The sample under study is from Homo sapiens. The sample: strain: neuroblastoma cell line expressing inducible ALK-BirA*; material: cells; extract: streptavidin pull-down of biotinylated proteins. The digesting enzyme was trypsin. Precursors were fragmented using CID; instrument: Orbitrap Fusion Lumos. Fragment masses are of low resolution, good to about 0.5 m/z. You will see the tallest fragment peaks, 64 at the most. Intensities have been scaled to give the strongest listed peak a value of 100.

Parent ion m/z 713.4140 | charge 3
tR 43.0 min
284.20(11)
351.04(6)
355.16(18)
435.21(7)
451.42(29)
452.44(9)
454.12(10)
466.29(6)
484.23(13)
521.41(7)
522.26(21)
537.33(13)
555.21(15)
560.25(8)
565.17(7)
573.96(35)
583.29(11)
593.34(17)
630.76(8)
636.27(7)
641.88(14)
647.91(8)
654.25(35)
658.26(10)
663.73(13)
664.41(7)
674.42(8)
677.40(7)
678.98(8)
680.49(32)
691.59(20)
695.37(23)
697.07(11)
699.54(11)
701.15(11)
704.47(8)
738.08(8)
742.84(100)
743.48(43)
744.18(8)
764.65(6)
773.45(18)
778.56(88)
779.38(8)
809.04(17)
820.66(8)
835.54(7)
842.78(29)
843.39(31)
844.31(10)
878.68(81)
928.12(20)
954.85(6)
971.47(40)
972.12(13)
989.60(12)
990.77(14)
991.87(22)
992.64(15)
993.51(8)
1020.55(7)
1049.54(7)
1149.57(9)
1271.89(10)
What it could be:
1. VPSVAEAPQLRPAGTAAAK(tmtpro): 99%
Chemical formula: C88[13C]7H161N25[15N]2O28
Cleavages seen: 14 of 18
Protein: KN motif and ankyrin repeat domain-containing protein 2 (KANK2, Q63ZY3)
Position in protein: 538-556
Organism: Homo sapiens
Order not shown by the fragments: P8-Q9, P12-T15
Interpreted peaks:
y1 +K(tmtpro)	451.42
y2 +A	522.26
y3 +A	593.34
y4 +A	664.41
y8	990.77
y9^2 +R	573.96
y10^2 +L	630.76
y12^2 +PQ	742.84
y13^2 +A	778.56
y14^2 +E	843.39
y15^2 +A	878.68
y16^2 +V	928.12
y17^2 +S	971.47
y18^2 +P	1020.55
y18^3	680.49
b3 +VPS	284.20
b5 +VA	454.12
b6 +E	583.29
b7 +A	654.25
b15^2	738.08
b16^2 +A	773.45
b17^2 +A	809.04
b7-H2O	636.27
b16-H2O^2	764.65
b18-H2O^2	835.54
y1 13C	452.44